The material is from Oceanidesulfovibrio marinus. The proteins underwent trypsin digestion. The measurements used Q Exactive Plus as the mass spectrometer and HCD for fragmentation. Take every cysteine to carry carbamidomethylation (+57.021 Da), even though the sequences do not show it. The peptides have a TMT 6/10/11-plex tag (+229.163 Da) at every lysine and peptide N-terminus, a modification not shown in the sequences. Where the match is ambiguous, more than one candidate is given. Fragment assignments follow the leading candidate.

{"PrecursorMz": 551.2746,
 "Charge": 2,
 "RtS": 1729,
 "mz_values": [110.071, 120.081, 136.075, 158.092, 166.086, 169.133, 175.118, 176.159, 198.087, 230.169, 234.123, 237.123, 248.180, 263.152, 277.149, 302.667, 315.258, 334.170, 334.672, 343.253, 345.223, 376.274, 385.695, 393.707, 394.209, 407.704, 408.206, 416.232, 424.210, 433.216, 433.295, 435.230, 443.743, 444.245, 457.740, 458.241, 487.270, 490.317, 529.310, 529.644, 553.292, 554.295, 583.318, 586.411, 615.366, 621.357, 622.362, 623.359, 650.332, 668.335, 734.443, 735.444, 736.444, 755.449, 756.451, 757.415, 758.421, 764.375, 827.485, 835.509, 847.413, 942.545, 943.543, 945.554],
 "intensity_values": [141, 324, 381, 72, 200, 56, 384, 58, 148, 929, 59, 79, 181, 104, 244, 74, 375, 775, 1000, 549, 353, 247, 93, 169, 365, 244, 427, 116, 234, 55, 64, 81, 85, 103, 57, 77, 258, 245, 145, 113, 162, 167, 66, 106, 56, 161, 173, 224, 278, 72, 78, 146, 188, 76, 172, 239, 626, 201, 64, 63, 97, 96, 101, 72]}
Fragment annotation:
* 166.086 = y1
* 237.123 = y2
* 487.270 = b3
* 650.332 = b4
* 764.375 = b5
* 847.413 = b6-H2O
* 120.081 = imm. F
* 136.075 = imm. Y
* 230.169 = cleaved tag
Proposed peptide: AGEYNTAF
Estimated confidence: 80%
Other possibilities: anything else (20%)